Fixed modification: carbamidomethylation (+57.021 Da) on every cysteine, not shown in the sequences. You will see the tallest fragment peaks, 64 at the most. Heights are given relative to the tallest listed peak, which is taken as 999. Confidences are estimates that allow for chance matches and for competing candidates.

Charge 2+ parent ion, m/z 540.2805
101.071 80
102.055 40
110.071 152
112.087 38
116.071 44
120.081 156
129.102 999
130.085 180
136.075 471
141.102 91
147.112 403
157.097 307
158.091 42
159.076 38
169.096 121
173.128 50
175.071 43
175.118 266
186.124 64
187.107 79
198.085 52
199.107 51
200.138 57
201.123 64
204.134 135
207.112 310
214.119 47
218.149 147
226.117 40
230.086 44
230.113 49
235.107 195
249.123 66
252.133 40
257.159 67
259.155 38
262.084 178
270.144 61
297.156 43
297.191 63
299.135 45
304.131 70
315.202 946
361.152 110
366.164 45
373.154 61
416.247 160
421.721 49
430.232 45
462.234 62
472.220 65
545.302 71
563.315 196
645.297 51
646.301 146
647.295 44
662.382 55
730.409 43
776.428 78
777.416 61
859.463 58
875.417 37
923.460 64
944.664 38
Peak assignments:
| m/z | ion |
|---|---|
| 129.102 | a2 |
| 315.202 | y3 |
| 147.112 | y1 |
| 157.097 | b2 |
| 563.315 | y5 |
| 130.085 | y1-NH3 |
| 262.084 | M(+15.99)N internal |
| 416.247 | y4 |
| 120.081 | imm F |
| 218.149 | y2 |
| 646.301 | b6-H2O |
| 169.096 | PA internal |
| 361.152 | VM(+15.99)N internal |
| 141.102 | PA-CO internal |
| 776.428 | y7 |
| 545.302 | y5-H2O |
| 304.131 | b3 |
| 249.123 | FT internal |
| 923.460 | y8 |
| 201.123 | y2-NH3 |
| 186.124 | NV-CO internal |
| 297.191 | y3-H2O |
| 462.234 | y8++ |
| 270.144 | TPA internal |
| 859.463 | y8-CH4SO |
| 200.138 | y2-H2O |
| 662.382 | y6 |
| 199.107 | TP internal |
| 214.119 | NV internal |
| 430.232 | y8-CH4SO++ |
| 252.133 | TPA-H2O internal |
Top hit: GVM(+15.99)NVFTPAK, confident
Matched intensity: 64%; Cleavages seen: 8 of 9; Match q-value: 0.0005

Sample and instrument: Protease for the digest: trypsin. The measurements used Q Exactive as the mass spectrometer and HCD for fragmentation.